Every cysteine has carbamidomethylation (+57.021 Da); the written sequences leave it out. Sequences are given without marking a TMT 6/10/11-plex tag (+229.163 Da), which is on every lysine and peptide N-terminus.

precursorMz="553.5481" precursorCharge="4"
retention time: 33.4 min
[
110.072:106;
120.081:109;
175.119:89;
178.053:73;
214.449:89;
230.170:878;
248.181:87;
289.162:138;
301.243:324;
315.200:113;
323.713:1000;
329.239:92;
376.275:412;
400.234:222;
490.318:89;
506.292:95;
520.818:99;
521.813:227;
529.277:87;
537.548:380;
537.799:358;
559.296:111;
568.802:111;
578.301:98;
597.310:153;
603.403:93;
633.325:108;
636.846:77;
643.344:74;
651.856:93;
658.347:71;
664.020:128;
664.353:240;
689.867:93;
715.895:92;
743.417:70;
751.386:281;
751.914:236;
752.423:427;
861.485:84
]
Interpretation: VM(+15.99)NSRLEFNNDNRK
Chance of being right: 90%
Precursor mass error: +0.1 ppm
Share of listed intensity explained: 52%
Bond coverage: 6 of 13
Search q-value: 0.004
Observed mass: 2210.163 Da
Stretches of unproven order: M2-R5, F8-D11, N12-R13
Fragment matches: 323.713 y3^2 | 230.170 whole tag | 376.275 y1 | 537.548 p-CH4SO^4 | 537.799 p-CH4SO^4 iso1 | 301.243 a1 | 315.200 y3-NH3^2 | 568.802 y7^2 | 120.081 Imm-F | 633.325 y8^2 | 689.867 y9^2 | 329.239 b1

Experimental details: Protein digestion was performed with trypsin.